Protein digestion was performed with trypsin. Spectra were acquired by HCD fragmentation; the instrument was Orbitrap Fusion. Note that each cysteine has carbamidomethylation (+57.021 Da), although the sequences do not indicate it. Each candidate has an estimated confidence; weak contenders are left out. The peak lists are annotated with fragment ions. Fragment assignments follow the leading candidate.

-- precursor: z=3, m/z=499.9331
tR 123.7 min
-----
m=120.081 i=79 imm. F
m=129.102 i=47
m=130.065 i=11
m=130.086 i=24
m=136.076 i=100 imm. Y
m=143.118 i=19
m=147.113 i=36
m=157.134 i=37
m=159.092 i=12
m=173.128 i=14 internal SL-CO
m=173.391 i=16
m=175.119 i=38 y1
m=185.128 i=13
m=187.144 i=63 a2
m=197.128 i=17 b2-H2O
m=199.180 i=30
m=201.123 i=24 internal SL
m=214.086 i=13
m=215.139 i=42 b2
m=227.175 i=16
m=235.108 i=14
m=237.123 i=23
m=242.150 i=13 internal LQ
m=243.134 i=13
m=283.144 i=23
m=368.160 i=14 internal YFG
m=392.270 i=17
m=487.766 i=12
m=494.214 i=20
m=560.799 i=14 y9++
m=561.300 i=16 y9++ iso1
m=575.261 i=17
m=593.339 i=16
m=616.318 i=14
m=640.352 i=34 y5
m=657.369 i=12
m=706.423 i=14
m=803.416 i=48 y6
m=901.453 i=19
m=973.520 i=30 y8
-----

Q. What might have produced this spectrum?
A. LTYFGLYSLQHR [very strong, 99%]